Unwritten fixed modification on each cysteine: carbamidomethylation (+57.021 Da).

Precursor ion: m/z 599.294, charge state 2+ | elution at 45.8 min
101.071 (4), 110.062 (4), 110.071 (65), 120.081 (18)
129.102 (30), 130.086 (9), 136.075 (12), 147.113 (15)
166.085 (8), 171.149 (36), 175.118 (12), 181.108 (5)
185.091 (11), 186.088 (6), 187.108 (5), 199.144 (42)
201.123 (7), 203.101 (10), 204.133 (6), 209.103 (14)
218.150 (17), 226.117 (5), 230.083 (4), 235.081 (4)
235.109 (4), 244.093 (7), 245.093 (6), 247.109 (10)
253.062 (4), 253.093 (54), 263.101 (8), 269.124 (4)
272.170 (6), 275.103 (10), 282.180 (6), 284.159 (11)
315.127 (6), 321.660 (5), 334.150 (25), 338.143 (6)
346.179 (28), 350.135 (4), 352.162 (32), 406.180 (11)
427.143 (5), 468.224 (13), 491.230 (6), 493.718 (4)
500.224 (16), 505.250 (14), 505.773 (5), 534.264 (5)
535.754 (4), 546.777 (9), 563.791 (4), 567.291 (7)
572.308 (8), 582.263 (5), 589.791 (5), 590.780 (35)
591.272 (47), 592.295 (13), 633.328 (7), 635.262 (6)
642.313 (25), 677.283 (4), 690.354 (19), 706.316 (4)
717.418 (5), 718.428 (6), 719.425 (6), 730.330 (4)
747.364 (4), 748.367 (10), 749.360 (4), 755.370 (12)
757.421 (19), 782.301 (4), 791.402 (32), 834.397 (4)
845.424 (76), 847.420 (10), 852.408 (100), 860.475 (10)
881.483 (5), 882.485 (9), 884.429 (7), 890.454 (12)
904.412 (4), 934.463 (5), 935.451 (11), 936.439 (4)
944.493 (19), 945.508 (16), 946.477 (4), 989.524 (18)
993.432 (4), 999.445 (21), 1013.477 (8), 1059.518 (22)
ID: VVM(ox)PYTASDAK
ID confidence: 99%
Alternative assignments: none in contention
Molecular formula: C52H84N12O18S
Monoisotopic mass: 1196.5747 Da
Intensity explained: 32%
Residues whose order the peaks leave open: P4-Y5, T6-D9
Explained peaks:
852.408 → y8+
199.144 → b2+
171.149 → a2+
590.780 → prec-NH3++
129.102 → y1-H2O+
346.179 → b3+
999.445 → y9+
218.150 → y2+
500.224 → y9++
147.113 → y1+
592.295 → y6+
468.224 → y9-CH4SO++
136.075 → Y immonium
935.451 → y9-CH4SO+
130.086 → y1-NH3+
567.291 → prec-CH4SO++
201.123 → y2-NH3+
282.180 → b3-CH4SO+
635.262 → internal-PYTASD
834.397 → y8-H2O+

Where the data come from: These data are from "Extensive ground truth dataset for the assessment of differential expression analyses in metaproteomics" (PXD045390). The peptides come from proteins digested with trypsin. Note that the data were acquired on Orbitrap Exploris 480 with HCD fragmentation.